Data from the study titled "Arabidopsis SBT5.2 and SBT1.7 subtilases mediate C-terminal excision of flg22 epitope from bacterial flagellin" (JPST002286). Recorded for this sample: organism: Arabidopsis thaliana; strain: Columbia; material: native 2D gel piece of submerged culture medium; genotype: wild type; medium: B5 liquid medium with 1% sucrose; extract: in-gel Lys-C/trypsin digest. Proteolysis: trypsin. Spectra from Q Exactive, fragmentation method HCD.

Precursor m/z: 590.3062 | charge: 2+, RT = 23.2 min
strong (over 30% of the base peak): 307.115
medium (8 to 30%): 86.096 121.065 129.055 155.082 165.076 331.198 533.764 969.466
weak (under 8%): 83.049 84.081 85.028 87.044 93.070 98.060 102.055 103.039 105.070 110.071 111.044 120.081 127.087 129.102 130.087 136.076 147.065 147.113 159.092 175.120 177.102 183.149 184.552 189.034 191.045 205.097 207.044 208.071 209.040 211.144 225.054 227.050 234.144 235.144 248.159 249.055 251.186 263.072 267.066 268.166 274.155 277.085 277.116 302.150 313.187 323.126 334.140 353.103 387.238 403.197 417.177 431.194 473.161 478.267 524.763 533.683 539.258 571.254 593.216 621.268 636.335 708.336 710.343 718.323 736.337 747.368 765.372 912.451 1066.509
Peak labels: 147.113 y1 +K, 234.144 y2 +S, 331.198 y3 +P, 478.267 y4 +F, 636.335 y6 +GT, 765.372 y7 +E, 912.451 y8 +F, 969.466 y9 +G, 1066.509 y10 +P, 533.764 y10 2+, 211.144 b2 +LP, 268.166 b3 +G, 129.102 y1-H2O, 130.087 y1-NH3, 313.187 y3-H2O, 747.368 y7-H2O, 524.763 y10-H2O 2+, 183.149 a2, 302.150 internal-PGF, 334.140 internal-GFE, 403.197 internal-GTFP, 431.194 internal-PGFE, 84.081 imm(K-NH3), 86.096 imm(L/I), 102.055 imm(E), 120.081 imm(F)
Top hit: LPGFEGTFPSK
Certainty: near certain, 99%
Molecular formula: C56H82N12O16 | Calculated mass: 1178.5972 Da | Precursor error: +0.6 ppm | Matched intensity: 40% | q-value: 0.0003 | Observed mass: 1178.598 Da | Stretches of unproven order: G6-T7